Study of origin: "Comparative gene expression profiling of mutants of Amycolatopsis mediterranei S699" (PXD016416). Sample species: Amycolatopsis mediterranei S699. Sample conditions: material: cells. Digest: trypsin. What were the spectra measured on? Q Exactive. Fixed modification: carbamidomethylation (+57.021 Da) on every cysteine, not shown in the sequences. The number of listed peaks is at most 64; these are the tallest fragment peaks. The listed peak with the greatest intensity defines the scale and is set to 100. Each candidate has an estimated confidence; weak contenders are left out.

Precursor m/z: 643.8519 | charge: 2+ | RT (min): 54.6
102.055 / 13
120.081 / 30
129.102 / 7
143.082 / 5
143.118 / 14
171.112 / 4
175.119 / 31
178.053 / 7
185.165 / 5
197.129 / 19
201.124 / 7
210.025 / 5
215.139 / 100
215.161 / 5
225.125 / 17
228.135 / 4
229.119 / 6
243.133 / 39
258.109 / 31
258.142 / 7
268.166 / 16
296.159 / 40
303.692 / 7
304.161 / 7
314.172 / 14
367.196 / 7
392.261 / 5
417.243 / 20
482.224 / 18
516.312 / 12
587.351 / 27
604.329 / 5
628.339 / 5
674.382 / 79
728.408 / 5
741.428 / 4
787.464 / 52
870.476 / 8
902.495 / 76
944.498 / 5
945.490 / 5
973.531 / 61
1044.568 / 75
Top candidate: ELAADLSAVIER - very strong
Molecular formula: C55H95N15O20
Calculated monoisotopic mass: 1285.6878 Da
Share of listed intensity explained: 84%
Protein match: HNH endonuclease (RAM_47330, A0A9R0PBN2)
Residues: 152-163
Organism: Amycolatopsis mediterranei
Precursor neutral mass: 1285.689 Da
Order not fixed by the main ion series: E1-L2
Interpreted peaks:
- 102.06: a1
- 143.08: AA internal
- 143.12: AV-CO internal
- 171.11: AV internal
- 175.12: y1
- 201.12: LS internal
- 215.14: a2
- 225.13: b2-H2O
- 229.12: DL internal
- 243.13: b2
- 258.11: AAD internal
- 258.14: SAV internal
- 296.16: b3-H2O
- 304.16: y2
- 314.17: b3
- 367.20: b4-H2O
- 417.24: y3
- 482.22: b5-H2O
- 516.31: y4
- 587.35: y5
- 674.38: y6
- 787.46: y7
- 902.50: y8
- 973.53: y9
- 1044.57: y10